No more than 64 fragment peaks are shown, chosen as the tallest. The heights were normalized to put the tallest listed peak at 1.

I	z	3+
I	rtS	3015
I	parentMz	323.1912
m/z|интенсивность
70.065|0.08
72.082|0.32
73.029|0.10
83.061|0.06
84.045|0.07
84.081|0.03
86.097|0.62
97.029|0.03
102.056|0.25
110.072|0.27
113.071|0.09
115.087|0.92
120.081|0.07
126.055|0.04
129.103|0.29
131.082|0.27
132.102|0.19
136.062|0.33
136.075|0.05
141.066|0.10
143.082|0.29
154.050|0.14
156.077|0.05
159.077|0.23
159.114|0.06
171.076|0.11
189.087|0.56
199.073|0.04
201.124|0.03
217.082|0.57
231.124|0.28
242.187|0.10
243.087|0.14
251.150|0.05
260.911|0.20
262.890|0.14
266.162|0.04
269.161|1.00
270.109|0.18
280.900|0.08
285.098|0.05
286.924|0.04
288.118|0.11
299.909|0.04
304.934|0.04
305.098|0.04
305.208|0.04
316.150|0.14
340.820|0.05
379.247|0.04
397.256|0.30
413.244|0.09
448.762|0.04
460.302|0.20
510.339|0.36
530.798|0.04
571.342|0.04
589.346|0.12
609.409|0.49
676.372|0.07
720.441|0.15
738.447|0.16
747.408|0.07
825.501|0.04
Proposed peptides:
1) AASEVLKHL, high
Theoretical neutral mass: 966.5498 Da
Precursor mass error: +2.0 ppm
Matched intensity: 71%
Bonds covered: 8 of 8
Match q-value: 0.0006
Protein match: Anaphase-promoting complex subunit 5 (ANAPC5, Q9UJX4)
Protein positions: 485-493
Species: Homo sapiens
Precursor neutral mass: 966.552 Da
Stretches of unproven order: none
Peak identities: y1 132.10, y2 269.16, y3 397.26, y4 510.34, y5 609.41, y5++ 305.21, y6 738.45, y7++ 413.24, y8++ 448.76, b2 143.08, y2-H2O 251.15, y3-H2O 379.25, y6-H2O 720.44, a2 115.09, int AS-CO 131.08, int AS-H2O 141.07, int AS 159.08, int SE-CO 189.09, int SE-H2O 199.07, int SE 217.08, int LK 242.19, int KH 266.16, int ASE-H2O 270.11, int ASE 288.12, int SEV 316.15, immonium V 72.08, immonium E-H2O 84.05, immonium K-NH3 84.08, immonium L/I 86.10, immonium E 102.06, immonium H 110.07

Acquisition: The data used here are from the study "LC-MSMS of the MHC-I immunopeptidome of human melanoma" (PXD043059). Sample organism: Homo sapiens. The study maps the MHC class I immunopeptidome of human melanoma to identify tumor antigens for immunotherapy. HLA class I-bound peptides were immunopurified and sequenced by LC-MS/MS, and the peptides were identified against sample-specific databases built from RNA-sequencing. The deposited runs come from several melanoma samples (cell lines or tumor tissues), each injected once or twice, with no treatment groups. Sample conditions: extract: MHC class I immunoprecipitated peptides. The analysis was done without digesting the sample with a protease. The data come from orbitrap.